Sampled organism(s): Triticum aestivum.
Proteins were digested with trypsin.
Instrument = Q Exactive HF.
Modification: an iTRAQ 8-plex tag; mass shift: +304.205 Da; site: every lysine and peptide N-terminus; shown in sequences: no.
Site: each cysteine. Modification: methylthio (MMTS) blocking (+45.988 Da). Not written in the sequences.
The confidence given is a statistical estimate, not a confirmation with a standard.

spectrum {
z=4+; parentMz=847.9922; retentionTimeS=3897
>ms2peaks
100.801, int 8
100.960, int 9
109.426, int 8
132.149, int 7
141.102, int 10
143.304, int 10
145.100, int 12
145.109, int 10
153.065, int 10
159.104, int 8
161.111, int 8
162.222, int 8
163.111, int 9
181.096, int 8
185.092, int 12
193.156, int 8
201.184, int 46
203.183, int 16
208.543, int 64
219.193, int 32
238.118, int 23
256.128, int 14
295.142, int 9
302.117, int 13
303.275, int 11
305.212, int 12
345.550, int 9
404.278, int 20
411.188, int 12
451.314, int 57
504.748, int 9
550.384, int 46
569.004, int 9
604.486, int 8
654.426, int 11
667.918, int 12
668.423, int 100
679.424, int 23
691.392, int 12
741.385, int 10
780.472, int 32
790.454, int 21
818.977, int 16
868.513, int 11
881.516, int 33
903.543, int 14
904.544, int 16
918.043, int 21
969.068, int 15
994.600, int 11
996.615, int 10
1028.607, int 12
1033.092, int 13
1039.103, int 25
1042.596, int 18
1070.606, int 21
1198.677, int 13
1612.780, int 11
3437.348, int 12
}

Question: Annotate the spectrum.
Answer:
238.118 GPT-H2O internal
256.128 GPT internal
302.117 PGM[Oxidation] internal
305.212 whole tag
404.278 b1
451.314 y1
550.384 y2
668.423 b7²⁺
679.424 y3
691.392 b4
780.472 y4
790.454 b5
818.977 b10²⁺
868.513 b11²⁺
881.516 y5
903.543 b6
918.043 b12²⁺
994.600 y6
1033.092 b14-H2O²⁺
1070.606 b15²⁺

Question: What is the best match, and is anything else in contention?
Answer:
1. VETGVIKPGM[Oxidation]VVTFGPTGLTTEVK	0.95

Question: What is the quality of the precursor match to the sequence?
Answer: Computed m/z 847.9937, giving -1.7 ppm error.

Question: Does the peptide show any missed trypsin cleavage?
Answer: None were missed.

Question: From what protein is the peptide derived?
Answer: Elongation factor 1-alpha (TEF1, Q03033), residues 255 to 278; number of other genes with the same peptide: 10.

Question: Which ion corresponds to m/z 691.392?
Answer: mz=691.392; ion=b4; description=the first 4 residues (VETG), charge 1+